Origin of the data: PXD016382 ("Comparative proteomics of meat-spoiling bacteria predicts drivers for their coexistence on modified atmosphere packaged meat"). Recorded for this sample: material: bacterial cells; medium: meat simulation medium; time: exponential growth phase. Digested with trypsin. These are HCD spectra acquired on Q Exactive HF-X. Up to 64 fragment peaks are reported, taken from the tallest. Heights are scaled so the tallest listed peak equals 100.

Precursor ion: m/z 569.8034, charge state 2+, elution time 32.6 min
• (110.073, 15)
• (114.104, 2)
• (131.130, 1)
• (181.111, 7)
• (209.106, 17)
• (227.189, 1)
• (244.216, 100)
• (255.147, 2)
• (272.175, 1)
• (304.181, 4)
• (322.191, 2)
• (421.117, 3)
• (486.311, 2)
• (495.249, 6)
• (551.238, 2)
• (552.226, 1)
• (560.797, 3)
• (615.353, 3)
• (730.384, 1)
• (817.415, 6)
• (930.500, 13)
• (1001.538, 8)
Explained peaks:
  110.073 Imm-H
  181.111 a2
  209.106 b2
  255.147 y2-NH3
  272.175 y2
  304.181 b3-H2O
  322.191 b3
  486.311 y4
  560.797 parent-H2O^2+
  615.353 y5
  730.384 y6
  817.415 y7
  930.500 y8
  1001.538 y9
Top hit: HALSDETLPR
Conf.: 99%
PTMs: none; Chemical formula: C48H79N15O17; Calculated mass: 1137.5778 Da; Intensity explained: 41%; Backbone bonds with an ion: 7 of 9; Residues whose order the peaks leave open: T7-L8, P9-R10